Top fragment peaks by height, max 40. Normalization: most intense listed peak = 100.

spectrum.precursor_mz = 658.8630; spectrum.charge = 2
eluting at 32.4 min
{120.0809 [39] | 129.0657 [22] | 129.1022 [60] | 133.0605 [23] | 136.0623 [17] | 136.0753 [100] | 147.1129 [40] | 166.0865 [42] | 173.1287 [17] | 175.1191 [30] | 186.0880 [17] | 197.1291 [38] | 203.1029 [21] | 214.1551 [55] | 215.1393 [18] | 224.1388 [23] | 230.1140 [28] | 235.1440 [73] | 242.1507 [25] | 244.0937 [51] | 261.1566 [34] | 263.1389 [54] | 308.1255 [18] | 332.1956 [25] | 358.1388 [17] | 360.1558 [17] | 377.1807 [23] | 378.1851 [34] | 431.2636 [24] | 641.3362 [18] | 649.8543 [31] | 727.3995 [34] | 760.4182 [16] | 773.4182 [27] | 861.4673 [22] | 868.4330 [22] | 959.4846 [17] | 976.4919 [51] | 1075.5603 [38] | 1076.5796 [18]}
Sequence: QLVDTTVEVANK, probability 99%
Error: +9.9 ppm | Explained intensity: 38% | Bond coverage: 8 of 11 | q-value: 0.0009 | Neutral mass: 1315.711 Da
Matched peaks: 147.1129: y1+ | 261.1566: y2+ | 332.1956: y3+ | 431.2636: y4+ | 760.4182: y7+ | 861.4673: y8+ | 976.4919: y9+ | 1075.5603: y10+ | 242.1507: b2+ | 129.1022: y1-H2O+ | 959.4846: y9-NH3+ | 224.1388: b2-H2O+ | 868.4330: b8-H2O+ | 214.1551: a2+ | 649.8543: p-H2O++

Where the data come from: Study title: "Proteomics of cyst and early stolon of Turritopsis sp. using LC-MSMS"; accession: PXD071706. Proteomic comparison of mechanical injury-induced cysts and early stolons of the immortal jellyfish Turritopsis sp., focusing on extracellular signal sensing and translation initiation. Three biological replicates of each stage were analysed label-free. The sample: organism: Turritopsis sp; material: cyst; treatment: mechanical injury. Enzymatic digestion was performed using trypsin. These are HCD spectra acquired on LTQ Orbitrap.